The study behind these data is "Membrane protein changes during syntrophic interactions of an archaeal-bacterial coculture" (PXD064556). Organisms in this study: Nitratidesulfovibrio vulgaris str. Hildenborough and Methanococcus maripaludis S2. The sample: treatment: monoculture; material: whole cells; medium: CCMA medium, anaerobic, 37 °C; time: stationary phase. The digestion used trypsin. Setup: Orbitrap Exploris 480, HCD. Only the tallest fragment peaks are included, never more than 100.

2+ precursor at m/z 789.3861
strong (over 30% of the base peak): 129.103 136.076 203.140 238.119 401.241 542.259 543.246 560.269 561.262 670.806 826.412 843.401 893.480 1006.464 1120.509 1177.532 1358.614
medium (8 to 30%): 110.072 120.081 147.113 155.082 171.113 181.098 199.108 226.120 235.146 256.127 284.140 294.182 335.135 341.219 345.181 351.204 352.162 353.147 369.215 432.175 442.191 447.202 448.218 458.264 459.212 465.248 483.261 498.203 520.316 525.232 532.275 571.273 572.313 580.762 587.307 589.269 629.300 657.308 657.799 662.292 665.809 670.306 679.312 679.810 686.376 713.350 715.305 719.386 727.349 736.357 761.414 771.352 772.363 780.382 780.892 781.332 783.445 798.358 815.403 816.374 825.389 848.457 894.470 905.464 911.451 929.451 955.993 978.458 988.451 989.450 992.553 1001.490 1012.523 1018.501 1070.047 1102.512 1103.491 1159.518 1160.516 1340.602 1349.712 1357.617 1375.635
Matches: {"KSENTPWYNGPTLA": "99%"}
Elemental formula: C71H104N18O23
Precursor mass error: +3.5 ppm
Bond coverage: 7 of 13
From protein: Elongation factor 1-alpha (tuf, Q6LXI1)
Location: 199-212
Organism: Methanococcus maripaludis
Measured neutral mass: 1576.758 Da
Specificity: one end was not made by the enzyme
Order taken from the database: K1-E3, N4-T5, P6-W7, P11-T12, L13-A14
Annotation:
mz,ion
560.269,b5
542.259,b5-H2O
1006.464,b8
843.401,b7
543.246,b5-NH3
1120.509,b9
136.076,imm. Y
401.241,y4
1177.532,b10
203.140,y2
1358.614,b12-NH3
335.135,internal YNG
1018.501,y9
679.810,b12-NH3++
1160.516,b10-NH3
1357.617,b12-H2O
458.264,y5
1375.635,b12
199.108,b2-NH3
284.140,internal PW
589.269,b10++
1159.518,b10-H2O
1103.491,b9-NH3
989.450,b8-NH3
679.312,b12-H2O++
369.215,internal GPTL
432.175,internal SENT
447.202,internal PWY
442.191,b4-NH3
825.389,b7-H2O
345.181,b3
988.451,b8-H2O
780.382,precursor-H2O++
155.082,internal GP
580.762,b10-NH3++
532.275,a5
815.403,a7